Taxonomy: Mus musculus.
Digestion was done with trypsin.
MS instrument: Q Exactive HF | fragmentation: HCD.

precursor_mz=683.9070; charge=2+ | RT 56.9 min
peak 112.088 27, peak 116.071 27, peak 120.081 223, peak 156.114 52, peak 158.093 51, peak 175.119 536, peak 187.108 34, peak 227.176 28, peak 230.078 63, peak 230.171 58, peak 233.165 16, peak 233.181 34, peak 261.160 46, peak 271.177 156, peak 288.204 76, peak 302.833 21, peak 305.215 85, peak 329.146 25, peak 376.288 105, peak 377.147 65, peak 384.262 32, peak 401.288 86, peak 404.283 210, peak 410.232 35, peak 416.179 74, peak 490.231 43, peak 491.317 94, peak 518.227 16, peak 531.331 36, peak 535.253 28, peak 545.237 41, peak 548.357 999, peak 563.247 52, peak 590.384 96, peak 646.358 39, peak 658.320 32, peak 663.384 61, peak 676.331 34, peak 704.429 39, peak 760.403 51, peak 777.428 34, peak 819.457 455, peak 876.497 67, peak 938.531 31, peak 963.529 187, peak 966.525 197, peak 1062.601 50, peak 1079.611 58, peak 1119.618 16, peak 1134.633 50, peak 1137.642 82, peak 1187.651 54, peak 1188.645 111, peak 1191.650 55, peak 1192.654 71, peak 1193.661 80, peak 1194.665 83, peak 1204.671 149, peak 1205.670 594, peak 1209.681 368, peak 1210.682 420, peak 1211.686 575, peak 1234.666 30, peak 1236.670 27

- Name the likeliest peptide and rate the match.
  [+304.2071]-VSVNDFIIR, 99%

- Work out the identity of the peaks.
  112.088 = R-NH3 immonium, 120.081 = F immonium, 158.093 = y1-NH3, 175.119 = y1, 187.108 = internal-SV, 227.176 = internal-II, 230.078 = internal-ND, 233.165 = internal-FI-CO, 261.160 = internal-FI, 271.177 = y2-NH3, 288.204 = y2, 305.215 = whole tag, 329.146 = internal-VND, 376.288 = a1, 377.147 = internal-NDF, 384.262 = y3-NH3, 401.288 = y3, 404.283 = b1, 416.179 = internal-SVND, 490.231 = internal-NDFI, 491.317 = b2, 531.331 = y4-NH3, 548.357 = y4, 590.384 = b3, 646.358 = y5-NH3, 663.384 = y5, 704.429 = b4, 760.403 = y6-NH3, 777.428 = y6, 819.457 = b5, 876.497 = y7, 938.531 = a6, 963.529 = y8, 966.525 = b6, 1079.611 = b7

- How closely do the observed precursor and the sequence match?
  m/z calculated: 683.9043. Resulting error: +3.9 ppm.

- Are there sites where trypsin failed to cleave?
  The peptide contains none.

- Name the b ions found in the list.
  b1, b2, b3, b4, b5, b6 and b7.

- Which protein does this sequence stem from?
  Pyruvate dehydrogenase protein X component, mitochondrial (Pdhx, Q8BKZ9), residues 326 to 334.